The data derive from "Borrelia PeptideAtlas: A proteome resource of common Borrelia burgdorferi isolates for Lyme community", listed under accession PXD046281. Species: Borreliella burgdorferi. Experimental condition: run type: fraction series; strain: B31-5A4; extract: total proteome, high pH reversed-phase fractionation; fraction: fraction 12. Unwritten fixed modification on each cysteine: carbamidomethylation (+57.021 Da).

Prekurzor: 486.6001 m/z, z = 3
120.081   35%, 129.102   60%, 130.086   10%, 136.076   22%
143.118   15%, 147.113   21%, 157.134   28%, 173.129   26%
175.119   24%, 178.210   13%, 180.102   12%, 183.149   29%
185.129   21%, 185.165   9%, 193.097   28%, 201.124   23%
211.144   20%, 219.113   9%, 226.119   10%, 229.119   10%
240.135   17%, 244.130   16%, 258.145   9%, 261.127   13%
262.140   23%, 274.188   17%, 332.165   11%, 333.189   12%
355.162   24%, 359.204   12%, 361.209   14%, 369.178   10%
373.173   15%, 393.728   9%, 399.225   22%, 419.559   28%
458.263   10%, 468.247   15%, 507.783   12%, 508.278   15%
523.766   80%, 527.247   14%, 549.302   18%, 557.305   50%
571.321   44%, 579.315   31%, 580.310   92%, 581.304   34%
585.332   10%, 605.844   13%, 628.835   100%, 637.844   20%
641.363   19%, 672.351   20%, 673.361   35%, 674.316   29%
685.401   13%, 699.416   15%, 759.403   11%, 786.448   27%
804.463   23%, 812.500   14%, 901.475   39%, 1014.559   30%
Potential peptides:
  DLKSIN(+0.98)TIPSNVR (probable)
Bonds covered: 7 of 12
Precursor neutral mass: 1456.778 Da
Peak labels: 901.475 = y8, 1014.559 = y9, 786.448 = y7, 175.119 = y1, 201.124 = a2, 672.351 = b6, 274.188 = y2, 508.278 = y9²⁺ M+1, 685.401 = y6, 507.783 = y9²⁺, 229.119 = b2, 393.728 = y7²⁺